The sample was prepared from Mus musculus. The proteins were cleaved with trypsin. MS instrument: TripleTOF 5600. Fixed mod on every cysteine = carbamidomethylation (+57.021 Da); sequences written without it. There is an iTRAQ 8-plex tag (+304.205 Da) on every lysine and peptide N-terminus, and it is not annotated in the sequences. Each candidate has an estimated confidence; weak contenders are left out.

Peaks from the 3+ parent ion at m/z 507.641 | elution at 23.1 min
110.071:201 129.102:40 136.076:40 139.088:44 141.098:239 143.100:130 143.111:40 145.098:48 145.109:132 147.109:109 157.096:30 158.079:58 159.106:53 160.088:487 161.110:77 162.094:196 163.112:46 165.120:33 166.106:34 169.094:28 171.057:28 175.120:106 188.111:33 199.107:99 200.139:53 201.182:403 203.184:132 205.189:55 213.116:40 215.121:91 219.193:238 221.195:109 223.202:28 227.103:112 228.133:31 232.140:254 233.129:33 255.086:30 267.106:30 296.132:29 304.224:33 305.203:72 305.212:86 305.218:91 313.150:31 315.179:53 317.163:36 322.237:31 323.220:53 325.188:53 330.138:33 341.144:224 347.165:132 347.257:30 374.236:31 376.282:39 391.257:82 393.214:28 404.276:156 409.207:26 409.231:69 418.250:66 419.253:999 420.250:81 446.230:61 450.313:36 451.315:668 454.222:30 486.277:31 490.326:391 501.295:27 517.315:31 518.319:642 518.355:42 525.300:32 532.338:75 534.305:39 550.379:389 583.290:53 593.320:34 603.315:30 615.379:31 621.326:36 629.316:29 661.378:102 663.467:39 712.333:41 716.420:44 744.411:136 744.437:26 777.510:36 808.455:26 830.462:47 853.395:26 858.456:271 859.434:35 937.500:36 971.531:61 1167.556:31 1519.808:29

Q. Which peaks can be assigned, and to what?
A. whole tag (305.212), int(PEN) (341.144), a1 (391.257), b1 (419.253), y1 (451.315), a2 (490.326), b2-NH3 (501.295), b2 (518.319), y2 (550.379), b3 (615.379), y3 (663.467), a4 (716.420), b4 (744.411), y4 (777.510), a5 (830.462), b5 (858.456), b6 (971.531)

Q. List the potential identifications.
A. NVPENLVK
Match probability: 99%

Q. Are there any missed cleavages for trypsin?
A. There are none.

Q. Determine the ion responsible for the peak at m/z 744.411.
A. The peak at m/z 744.411 is b4: the first 4 residues (NVPE), charge 1+.

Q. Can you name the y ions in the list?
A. y1, y2, y3 and y4.

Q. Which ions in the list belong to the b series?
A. b1, b2, b3, b4, b5 and b6.